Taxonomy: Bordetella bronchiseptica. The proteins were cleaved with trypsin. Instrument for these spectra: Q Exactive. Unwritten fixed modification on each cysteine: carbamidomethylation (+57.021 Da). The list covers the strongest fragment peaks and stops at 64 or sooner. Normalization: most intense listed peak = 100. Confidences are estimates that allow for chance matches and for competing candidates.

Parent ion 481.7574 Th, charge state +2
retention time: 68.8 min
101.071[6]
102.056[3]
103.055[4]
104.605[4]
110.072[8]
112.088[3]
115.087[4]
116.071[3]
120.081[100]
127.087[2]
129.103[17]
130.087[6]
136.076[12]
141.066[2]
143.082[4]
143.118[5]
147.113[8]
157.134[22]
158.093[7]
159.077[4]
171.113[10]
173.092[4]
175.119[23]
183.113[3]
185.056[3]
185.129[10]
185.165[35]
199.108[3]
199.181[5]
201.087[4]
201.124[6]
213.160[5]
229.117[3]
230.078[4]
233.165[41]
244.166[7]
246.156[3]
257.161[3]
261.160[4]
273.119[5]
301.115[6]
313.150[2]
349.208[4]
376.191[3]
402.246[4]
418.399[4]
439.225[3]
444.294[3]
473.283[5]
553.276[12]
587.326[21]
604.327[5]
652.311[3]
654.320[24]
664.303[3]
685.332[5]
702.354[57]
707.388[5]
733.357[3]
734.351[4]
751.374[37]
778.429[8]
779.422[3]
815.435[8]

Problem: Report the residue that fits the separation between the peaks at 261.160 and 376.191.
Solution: They sit 115.031 apart, and that matches aspartate (D) (residue mass 115.027).

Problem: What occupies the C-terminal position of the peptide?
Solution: R, that is, arginine.

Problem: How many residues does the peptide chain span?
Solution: Peptide length = 8 residues.

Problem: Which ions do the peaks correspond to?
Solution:
m/z 175.12: y1
m/z 402.25: y3
m/z 473.28: y4
m/z 587.33: y5
m/z 702.35: y6
m/z 815.44: y7
m/z 261.16: b2
m/z 376.19: b3
m/z 158.09: y1-17
m/z 257.16: y2-17
m/z 685.33: y6-17
m/z 233.17: a2
m/z 201.12: int ID-28
m/z 229.12: int ID
m/z 230.08: int DN
m/z 301.12: int DNA
m/z 101.07: imm. Q
m/z 112.09: imm. R-17
m/z 120.08: imm. F

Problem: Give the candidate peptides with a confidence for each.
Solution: FIDNAQVR (very high, 99%)

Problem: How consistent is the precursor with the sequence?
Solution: Expected m/z 481.7563; deviation +2.2 ppm.

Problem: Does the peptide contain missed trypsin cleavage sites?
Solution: Missed cleavages: none.

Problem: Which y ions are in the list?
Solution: y1, y3, y4, y5, y6 and y7.

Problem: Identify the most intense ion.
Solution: The ion observed at m/z 120.081 is imm. F. It represents the immonium ion of phenylalanine.